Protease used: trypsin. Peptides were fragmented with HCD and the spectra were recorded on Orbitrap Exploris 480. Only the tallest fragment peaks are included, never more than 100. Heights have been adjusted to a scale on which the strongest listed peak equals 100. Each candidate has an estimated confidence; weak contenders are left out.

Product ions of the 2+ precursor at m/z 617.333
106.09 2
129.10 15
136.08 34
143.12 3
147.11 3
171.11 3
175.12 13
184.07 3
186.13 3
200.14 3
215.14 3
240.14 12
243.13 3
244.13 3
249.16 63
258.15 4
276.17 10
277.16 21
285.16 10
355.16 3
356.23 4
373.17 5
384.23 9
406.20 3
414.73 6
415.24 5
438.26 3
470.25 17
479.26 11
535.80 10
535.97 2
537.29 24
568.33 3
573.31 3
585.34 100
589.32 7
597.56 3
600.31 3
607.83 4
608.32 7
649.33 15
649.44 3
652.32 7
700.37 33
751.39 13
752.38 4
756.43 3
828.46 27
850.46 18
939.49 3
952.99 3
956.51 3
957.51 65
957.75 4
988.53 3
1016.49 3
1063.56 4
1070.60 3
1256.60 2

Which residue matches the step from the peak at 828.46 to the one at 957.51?
Between the peaks lies a gap of 129.05, matching glutamate (E), for which the residue mass is 129.04.

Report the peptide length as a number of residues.
10 amino acid residues.

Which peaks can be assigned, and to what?
175.12 [y(1)]; 585.34 [y(5)]; 700.37 [y(6)]; 828.46 [y(7)]; 414.73 [y(7)^2+]; 957.51 [y(8)]; 479.26 [y(8)^2+]; 535.80 [y(9)^2+]; 277.16 [b(2)]; 406.20 [b(3)]; 649.33 [b(5)]; 470.25 [y(8)-H2O^2+]; 249.16 [a(2)]; 608.32 [precursor-H2O^2+]; 215.14 [internal IE-CO]; 240.14 [internal EK-H2O]; 243.13 [internal IE]; 258.15 [internal EK]; 355.16 [internal EKD-H2O]; 373.17 [internal EKD]; 136.08 [Y immonium]

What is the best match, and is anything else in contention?
1. YIEKDPALER [near certain]
Likely co-fragmented peptide: VANVVVDPAHGR/2 at m/z 617.34, with 171.11 [b(2)]; 285.16 [b(3)]; 384.23 [b(4)]; 537.29 [y(5)]; 652.32 [y(6)]; 751.39 [y(7)]; 850.46 [y(8)]; 1063.56 [y(10)]